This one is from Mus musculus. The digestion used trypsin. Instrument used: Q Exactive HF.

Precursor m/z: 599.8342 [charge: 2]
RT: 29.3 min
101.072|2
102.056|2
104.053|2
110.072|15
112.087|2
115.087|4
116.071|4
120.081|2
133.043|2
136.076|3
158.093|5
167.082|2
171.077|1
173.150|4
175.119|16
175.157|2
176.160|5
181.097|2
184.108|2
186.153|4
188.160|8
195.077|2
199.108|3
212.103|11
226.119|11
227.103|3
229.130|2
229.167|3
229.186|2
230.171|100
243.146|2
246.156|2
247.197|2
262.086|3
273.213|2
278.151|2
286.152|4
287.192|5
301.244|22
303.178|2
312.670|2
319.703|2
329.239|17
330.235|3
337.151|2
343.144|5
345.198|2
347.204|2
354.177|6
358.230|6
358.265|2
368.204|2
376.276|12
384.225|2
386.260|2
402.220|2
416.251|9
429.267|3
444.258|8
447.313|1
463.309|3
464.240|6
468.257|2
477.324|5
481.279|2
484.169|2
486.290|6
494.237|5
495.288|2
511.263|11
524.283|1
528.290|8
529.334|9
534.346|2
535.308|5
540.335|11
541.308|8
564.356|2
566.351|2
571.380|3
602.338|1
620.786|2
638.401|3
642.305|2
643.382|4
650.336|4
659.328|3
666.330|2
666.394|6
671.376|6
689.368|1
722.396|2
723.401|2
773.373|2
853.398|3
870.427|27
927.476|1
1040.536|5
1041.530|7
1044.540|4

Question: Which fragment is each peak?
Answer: imm. Q at 101.072 | imm. M at 104.053 | imm. R-NH3 at 112.087 | y1-NH3 at 158.093 | y1 at 175.119 | whole tag at 230.171 | y2-NH3 at 286.152 | a1 at 301.244 | y2 at 303.178 | b1 at 329.239 | int PNM at 343.144 | int PQQ at 354.177 | y4-NH3 at 511.263 | y4 at 528.290 | b3 at 540.335 | y5-NH3 at 642.305 | a4 at 643.382 | y5 at 659.328 | b4 at 671.376 | y6 at 773.373 | y7-NH3 at 853.398 | y7 at 870.427

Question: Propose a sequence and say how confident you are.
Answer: (tmt)-VPNMPQQR (high)

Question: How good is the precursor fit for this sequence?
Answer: The deviation from the calculated m/z of 599.8318 is +3.9 ppm.